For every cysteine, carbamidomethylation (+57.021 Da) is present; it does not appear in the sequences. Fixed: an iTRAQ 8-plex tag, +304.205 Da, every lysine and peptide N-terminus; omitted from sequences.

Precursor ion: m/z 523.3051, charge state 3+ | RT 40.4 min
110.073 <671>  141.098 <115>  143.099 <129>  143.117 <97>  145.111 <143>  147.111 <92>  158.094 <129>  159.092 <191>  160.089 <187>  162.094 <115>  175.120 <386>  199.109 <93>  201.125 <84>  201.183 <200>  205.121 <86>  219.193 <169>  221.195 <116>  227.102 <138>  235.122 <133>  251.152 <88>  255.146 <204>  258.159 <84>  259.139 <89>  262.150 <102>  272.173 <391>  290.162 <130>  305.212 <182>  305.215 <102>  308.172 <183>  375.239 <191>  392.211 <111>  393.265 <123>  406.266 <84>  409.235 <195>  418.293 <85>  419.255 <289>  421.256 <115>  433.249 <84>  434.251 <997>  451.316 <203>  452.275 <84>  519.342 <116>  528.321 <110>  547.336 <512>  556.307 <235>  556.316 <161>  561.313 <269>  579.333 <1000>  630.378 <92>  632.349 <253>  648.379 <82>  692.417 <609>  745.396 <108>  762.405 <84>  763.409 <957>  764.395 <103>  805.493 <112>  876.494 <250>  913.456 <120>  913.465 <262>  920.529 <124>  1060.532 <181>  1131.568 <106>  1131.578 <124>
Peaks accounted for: 175.120: y1, 272.173: y2, 409.235: y3, 205.121: y3^2, 579.333: y5, 692.417: y6, 805.493: y7, 920.529: y8, 434.251: b1, 547.336: b2, 648.379: b3, 763.409: b4, 876.494: b5, 158.094: y1-NH3, 255.146: y2-NH3, 392.211: y3-NH3, 630.378: b3-H2O, 745.396: b4-H2O, 406.266: a1, 519.342: a2, 308.172: int(GLH), 421.256: int(LGLH), 110.073: immonium H, 305.212: intact tag
Interpretation: ELTDLLGLHPR
Estimated probability: 99%
Mods: only the fixed ones
Chemical formula: C63[13C]7H118N19[15N]O20
Matched intensity: 58%
Cleavages seen: 9 of 10
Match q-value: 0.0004
Precursor neutral mass: 1566.893 Da
Likely also present: NHIEDFAPEVAWVTR/4 at m/z 522.77, with 556.316: b2, 561.313: y4, 632.349: y5, 913.465: b5, 1060.532: b6, 1131.568: b7

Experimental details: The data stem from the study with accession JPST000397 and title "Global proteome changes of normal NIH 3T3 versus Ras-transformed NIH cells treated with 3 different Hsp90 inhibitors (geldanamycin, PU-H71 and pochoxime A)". Biological source: Mus musculus. Experimental condition: material: cultured fibroblast cells; time: 24 h treatment; medium: DMEM with 10% fetal bovine serum; mixed in run: normal NIH-3T3 and Ras-transformed NIH-3T3 cells treated with vehicle (DMSO), geldanamycin, PU-H71 or pochoxime A. Proteins were cut into peptides with trypsin. Mass spectrometer used: TripleTOF 5600.